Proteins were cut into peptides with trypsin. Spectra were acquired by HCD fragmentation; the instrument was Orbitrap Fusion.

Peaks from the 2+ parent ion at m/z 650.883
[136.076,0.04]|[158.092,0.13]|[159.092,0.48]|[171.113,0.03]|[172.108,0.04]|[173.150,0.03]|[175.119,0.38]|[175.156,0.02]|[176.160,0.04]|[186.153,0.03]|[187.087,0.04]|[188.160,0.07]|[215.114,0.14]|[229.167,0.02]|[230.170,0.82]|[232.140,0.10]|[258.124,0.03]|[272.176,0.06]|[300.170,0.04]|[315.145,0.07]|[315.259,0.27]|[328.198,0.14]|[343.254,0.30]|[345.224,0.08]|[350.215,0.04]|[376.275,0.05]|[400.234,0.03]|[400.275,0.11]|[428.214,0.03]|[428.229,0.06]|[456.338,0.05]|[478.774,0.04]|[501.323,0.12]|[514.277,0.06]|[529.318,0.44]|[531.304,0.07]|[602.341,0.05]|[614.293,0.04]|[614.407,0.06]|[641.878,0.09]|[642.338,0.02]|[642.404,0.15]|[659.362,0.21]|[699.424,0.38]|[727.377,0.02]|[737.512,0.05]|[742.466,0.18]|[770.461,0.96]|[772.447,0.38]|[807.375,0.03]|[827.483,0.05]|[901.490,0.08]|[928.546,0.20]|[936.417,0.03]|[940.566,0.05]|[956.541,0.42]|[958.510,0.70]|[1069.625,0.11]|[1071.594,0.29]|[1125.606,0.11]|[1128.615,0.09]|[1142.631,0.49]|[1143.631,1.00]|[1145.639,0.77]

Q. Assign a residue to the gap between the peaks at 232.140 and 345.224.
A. The peaks are 113.084 apart, matching leucine or isoleucine (L/I) with residue mass 113.084.

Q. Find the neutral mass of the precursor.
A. 1299.751 Da, the result of (m/z minus 1.00728) times 2.

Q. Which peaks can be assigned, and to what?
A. y1 (175.119) | y2 (232.140) | y3 (345.224) | y4 (531.304) | y5 (602.341) | y6 (659.362) | y7 (772.447) | y8 (901.490) | y9 (958.510) | b1 (343.254) | b2 (400.275) | b3 (529.318) | b4 (642.404) | b5 (699.424) | b6 (770.461) | b7 (956.541) | b8 (1069.625) | y1-NH3 (158.092) | y2-NH3 (215.114) | y3-NH3 (328.198) | y4-NH3 (514.277) | y6-NH3 (642.338) | a1 (315.259) | a3 (501.323) | a4 (614.407) | a6 (742.466) | a7 (928.546) | precursor-H2O^2 (641.878) | int. IG (171.113) | int. AW (258.124) | int. WL-CO (272.176) | int. WL (300.170) | int. GAW (315.145) | int. IGAW (428.229) | imm. W (159.092) | tag ion (230.170)

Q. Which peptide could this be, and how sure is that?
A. [TMT6plex]-LGEIGAWLGR
How sure: confident, 99%

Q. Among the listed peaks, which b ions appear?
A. b1, b2, b3, b4, b5, b6, b7 and b8.

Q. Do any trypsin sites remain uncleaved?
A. No missed cleavages.

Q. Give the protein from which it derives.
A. Putative ATP synthase subunit f, mitochondrial (ATPsynF, Q9W141), residues 36 to 45; it is shared, with other genes numbering 1.